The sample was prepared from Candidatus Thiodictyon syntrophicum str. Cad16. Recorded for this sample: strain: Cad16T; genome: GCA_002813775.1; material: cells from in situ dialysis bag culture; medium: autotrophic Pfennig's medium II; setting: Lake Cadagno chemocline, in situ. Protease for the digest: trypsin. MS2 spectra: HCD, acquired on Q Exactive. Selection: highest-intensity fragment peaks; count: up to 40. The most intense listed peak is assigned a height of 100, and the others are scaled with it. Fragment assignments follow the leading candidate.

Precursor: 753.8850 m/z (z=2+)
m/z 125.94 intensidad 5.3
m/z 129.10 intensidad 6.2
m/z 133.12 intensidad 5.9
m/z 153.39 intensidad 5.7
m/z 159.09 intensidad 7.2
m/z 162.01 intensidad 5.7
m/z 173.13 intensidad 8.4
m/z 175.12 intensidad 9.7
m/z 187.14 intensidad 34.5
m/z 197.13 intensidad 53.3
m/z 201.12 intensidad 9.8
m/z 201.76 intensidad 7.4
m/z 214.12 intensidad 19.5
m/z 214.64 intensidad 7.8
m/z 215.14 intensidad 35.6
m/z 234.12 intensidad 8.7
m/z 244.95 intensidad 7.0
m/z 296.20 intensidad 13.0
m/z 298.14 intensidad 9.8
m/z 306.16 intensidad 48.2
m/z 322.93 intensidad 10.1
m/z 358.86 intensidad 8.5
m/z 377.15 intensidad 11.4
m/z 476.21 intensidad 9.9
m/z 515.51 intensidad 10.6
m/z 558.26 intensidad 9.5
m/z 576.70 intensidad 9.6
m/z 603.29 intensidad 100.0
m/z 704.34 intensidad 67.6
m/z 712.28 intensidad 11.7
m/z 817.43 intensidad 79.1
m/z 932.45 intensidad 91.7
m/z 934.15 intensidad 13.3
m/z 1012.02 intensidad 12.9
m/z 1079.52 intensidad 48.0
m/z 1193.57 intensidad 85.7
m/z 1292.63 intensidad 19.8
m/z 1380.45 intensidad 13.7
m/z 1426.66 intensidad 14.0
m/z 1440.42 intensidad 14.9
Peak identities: 603.29 [y5], 932.45 [y8], 1193.57 [y10], 817.43 [y7], 704.34 [y6], 197.13 [b2-H2O], 306.16 [y2], 1079.52 [y9], 215.14 [b2], 187.14 [a2], 1292.63 [y11], 214.12 [internal-VN], 296.20 [b3-H2O], 377.15 [internal-NFD], 476.21 [internal-VNFD], 201.12 [internal-TV], 298.14 [internal-PAE], 175.12 [y1], 173.13 [internal-TV-CO]
Interpretation: ITVNFDLTPAEMR, very high, 99%
Mods: none
Calculated monoisotopic mass: 1505.7548 Da
Bond coverage: 9 of 12
From protein: Uncharacterized protein (THSYN_25800, A0A2K8UEK3)
Observed mass: 1505.755 Da
Stretches of unproven order: I1-T2, P9-E11